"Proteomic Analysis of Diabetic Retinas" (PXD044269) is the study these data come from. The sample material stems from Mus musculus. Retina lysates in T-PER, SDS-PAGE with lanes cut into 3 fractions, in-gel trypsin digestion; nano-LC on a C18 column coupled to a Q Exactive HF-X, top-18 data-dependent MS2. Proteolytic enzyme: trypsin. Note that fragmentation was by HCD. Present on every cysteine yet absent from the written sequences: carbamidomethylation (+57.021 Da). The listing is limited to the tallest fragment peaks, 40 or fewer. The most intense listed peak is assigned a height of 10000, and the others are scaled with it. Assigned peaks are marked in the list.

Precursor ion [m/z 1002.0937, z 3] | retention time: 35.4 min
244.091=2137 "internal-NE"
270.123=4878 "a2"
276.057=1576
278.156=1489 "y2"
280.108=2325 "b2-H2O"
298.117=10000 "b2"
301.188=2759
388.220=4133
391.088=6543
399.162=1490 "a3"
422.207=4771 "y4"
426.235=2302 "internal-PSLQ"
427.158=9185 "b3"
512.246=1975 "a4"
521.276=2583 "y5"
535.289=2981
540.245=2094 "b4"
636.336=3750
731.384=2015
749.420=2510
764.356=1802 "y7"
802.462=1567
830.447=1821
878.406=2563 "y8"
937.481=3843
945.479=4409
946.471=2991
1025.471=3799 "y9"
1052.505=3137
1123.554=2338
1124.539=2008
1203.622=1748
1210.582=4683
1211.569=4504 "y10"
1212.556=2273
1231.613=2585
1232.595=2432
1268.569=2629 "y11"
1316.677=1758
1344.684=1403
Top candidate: [-17.0265]-QWEICDDYPSLQAM[+15.9949]GWFNNEVGSMK
Probability correct: 0.90
Modifications: cyclisation to pyroglutamate on the N-terminus and oxidation on M14
Molecular formula: C132H186N32O43S3
Calculated monoisotopic mass: 3003.2514 Da
Precursor error: +2.6 ppm
Intensity explained: 48%
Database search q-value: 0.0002
Neutral mass: 3003.259 Da
Order taken from the database: Q1-W2, C5-M14, N19-E20, G22-S23, M24-K25
Further peaks fit a co-eluting peptide: YRLPSNVDQSALSCSLSADGMLTFSGPK (3+), giving y3 = 301.188, y4 = 388.220, y5 = 535.289, y6 = 636.336, b6 = 731.384, y7 = 749.420, b7 = 830.447, y9 = 937.481, b8 = 945.479, y10 = 1052.505, y12 = 1210.582, b12 = 1344.684